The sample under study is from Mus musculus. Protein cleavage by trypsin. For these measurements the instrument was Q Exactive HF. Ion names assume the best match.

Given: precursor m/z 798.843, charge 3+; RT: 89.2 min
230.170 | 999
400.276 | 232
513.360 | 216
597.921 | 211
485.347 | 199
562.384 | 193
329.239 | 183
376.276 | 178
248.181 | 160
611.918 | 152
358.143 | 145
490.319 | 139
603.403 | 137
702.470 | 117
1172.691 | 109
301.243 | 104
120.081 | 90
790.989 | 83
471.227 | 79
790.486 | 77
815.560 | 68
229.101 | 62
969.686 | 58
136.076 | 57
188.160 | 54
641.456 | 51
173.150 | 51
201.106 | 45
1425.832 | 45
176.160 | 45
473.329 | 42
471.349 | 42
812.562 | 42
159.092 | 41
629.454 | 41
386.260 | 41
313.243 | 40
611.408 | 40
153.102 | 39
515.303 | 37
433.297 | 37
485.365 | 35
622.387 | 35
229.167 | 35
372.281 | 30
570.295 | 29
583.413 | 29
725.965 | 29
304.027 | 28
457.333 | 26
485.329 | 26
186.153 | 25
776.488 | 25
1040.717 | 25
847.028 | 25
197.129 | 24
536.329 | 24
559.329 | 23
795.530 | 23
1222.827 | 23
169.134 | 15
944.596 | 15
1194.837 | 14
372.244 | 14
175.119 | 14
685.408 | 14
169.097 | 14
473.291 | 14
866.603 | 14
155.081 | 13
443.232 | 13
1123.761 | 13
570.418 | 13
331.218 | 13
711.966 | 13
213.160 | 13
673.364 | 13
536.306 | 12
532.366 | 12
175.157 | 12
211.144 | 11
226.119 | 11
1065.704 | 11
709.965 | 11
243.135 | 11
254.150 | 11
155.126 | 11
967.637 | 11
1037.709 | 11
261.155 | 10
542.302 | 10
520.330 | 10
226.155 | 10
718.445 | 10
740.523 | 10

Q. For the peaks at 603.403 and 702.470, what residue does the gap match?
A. That is a gap of 99.067, so it matches valine (V) (residue mass 99.068).

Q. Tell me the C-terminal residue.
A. It is lysine (K).

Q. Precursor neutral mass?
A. 2393.507 Da = 3 × (m/z − 1.00728).

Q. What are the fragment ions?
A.
y1 +K[TMT6plex] 376.276
y2 +N 490.319
y3 +L 603.403
y4 +V 702.470
y5 +I 815.560
y6 +E 944.596
y8 +PM 1172.691
y11 +PGV 1425.832
b1 +[TMT6plex]-V 329.239
b2 +A 400.276
b3 +I 513.360
b5 +VK[TMT6plex] 969.686
b5^2 485.347
b7 +PG 1123.761
b7^2 562.384
b8 +V 1222.827
b8^2 611.918
b10^2 +PM 725.965
b11^2 +E 790.486
b12^2 +I 847.028
y2-NH3 473.291
a1 301.243
a2 372.281
a3 485.365
a8 1194.837
int(PG) 155.081
int(VP-CO) 169.134
int(VP) 197.129
int(PM-CO) 201.106
int(IV) 213.160
int(PM) 229.101
int(EI) 243.135
int(PGV) 254.150
int(PME) 358.143
int(VK[TMT6plex]) 457.333
int(PMEI) 471.227
int(PMEIV) 570.295
int(IVK[TMT6plex]) 570.418
int(VK[TMT6plex]PG) 611.408
int(AIVK[TMT6plex]) 641.456
cleaved tag 230.170
b11^2 M+1 790.989

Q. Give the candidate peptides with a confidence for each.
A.
1) [TMT6plex]-VAIVK[TMT6plex]PGVPMEIVLNK[TMT6plex]: 0.99

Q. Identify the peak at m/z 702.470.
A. m/z 702.470 = y4; the last 4 residues (VLNK), charge 1+.